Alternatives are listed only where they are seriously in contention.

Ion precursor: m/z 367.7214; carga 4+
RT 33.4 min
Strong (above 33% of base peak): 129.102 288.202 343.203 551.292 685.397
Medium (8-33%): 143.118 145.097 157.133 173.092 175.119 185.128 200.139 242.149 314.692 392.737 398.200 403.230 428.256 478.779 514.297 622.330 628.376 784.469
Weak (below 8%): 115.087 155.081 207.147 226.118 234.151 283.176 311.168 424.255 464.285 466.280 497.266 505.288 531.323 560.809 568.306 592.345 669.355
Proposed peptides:
- AKLQATAVGPKDLR 0.99
Elemental formula: C64H114N20O19; Precursor error: -0.3 ppm; Backbone bonds with an ion: 12 of 13
Explained peaks: 145.097: AT-CO internal, 155.081: GP internal, 173.092: AT internal, 175.119: y1, 200.139: b2, 242.149: LQ internal, 283.176: GPK internal, 288.202: y2, 314.692: y5++, 343.203: y6++, 392.737: y7++, 398.200: GPKD internal, 403.230: y3, 424.255: b4-NH3, 428.256: y8++, 466.280: y13+++, 478.779: y9++, 505.288: y10-H2O++, 514.297: y10++, 531.323: y4, 628.376: y5, 685.397: y6, 784.469: y7

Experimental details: Source species: Homo sapiens. The fragmentation method was HCD.